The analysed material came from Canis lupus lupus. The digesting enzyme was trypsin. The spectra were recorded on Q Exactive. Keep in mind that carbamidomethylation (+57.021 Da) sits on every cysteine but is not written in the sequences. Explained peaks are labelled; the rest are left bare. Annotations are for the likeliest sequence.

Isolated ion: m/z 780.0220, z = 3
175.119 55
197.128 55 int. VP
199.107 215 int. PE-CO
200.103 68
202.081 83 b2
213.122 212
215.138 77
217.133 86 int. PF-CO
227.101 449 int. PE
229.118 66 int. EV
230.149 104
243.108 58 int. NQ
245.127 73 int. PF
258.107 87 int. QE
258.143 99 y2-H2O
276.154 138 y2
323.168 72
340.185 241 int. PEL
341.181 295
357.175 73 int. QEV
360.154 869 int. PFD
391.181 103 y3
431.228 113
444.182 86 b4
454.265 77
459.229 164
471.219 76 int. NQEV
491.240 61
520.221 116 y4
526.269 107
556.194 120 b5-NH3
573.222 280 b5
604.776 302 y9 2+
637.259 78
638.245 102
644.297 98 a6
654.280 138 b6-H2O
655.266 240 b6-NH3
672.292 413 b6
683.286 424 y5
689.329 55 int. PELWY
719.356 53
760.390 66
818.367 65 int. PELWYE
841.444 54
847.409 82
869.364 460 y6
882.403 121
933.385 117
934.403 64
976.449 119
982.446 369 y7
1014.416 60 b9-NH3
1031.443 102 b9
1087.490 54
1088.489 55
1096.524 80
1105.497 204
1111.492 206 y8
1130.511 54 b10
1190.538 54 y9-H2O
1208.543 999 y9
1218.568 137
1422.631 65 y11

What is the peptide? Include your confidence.
NSNQEVPFDVPELWYEDEK 99%

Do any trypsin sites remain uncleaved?
None were missed.

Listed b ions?
b2, b4, b5, b6, b9 and b10.

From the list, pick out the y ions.
y2, y3, y4, y5, y6, y7, y8, y9 and y11.

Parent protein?
Leucine-rich PPR motif-containing protein, mitochondrial (LRPPRC, A0A8C0NJH3), residues 1015 to 1033.